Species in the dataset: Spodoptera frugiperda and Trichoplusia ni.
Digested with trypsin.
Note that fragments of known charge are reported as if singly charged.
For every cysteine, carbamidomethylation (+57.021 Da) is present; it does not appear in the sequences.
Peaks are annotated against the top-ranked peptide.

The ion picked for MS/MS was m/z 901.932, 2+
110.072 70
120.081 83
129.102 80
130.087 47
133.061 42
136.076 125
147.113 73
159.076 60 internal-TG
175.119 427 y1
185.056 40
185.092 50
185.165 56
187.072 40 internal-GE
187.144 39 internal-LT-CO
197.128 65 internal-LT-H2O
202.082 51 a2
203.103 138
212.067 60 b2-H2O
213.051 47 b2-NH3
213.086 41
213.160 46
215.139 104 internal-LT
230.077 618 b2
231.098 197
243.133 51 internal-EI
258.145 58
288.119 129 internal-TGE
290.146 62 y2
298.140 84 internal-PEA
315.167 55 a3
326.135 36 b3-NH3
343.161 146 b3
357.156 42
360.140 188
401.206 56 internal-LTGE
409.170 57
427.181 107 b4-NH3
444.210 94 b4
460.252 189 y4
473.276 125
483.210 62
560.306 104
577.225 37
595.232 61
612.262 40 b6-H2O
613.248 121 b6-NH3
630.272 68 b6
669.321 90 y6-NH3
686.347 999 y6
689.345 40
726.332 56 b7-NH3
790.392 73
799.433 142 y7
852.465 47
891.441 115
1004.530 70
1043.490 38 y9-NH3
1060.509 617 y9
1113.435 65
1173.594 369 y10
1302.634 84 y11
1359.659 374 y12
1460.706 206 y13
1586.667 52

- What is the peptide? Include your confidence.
  DNLTGEICTIPEAVDR (almost certain, 99%)

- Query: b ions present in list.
  b2, b3, b4 and b6.

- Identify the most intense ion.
  The ion y6 gives the peak at m/z 686.347; it corresponds to the last 6 residues (PEAVDR), charge 1+.

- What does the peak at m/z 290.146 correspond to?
  The peak at m/z 290.146 is y2: the last 2 residues (DR), charge 1+.

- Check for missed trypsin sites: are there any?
  No.